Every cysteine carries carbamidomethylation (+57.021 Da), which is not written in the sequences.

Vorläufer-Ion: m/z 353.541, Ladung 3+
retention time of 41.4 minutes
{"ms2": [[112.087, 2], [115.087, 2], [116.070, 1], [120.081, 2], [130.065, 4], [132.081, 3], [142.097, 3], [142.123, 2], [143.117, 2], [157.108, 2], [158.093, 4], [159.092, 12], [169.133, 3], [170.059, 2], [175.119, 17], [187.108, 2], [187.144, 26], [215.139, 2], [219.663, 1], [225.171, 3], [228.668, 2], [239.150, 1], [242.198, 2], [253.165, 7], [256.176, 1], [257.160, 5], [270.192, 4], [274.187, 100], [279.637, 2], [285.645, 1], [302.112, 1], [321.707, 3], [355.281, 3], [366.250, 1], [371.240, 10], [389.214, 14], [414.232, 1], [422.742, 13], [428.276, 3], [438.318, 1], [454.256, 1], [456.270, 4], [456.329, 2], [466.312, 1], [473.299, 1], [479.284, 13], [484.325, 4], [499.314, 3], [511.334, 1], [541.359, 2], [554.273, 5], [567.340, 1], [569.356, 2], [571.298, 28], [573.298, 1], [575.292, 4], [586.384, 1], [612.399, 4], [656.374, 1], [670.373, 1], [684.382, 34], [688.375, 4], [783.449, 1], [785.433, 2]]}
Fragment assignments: 112.087 -> imm R-NH3 | 157.108 -> y1-H2O | 158.093 -> y1-NH3 | 159.092 -> imm W | 175.119 -> y1 | 187.144 -> a2 | 215.139 -> b2 | 242.198 -> internal IR-CO | 256.176 -> y2-H2O | 257.160 -> y2-NH3 | 270.192 -> internal IR | 274.187 -> y2 | 279.637 -> y4-NH3 2+ | 302.112 -> internal WD | 371.240 -> b3 | 389.214 -> y3 | 414.232 -> y6-NH3 2+ | 422.742 -> y6 2+ | 456.270 -> internal RIW | 456.329 -> a4 | 466.312 -> b4-H2O | 479.284 -> y7 2+ | 484.325 -> b4 | 569.356 -> internal IRIW | 571.298 -> internal RIWD | 575.292 -> y4 | 688.375 -> y5 | 785.433 -> b6
Leading candidate: TIRIWDVR
Estimated probability: 99%
Mods: none
Monoisotopic mass: 1057.6033 Da
Cleavages seen: 7 of 7
Source protein: THO complex subunit 3 (THOC3, Q96J01)
Organism: Homo sapiens
Order not shown by the fragments: none

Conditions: Origin (species): Homo sapiens. Proteins were proteolysed with trypsin. Precursors were fragmented using HCD.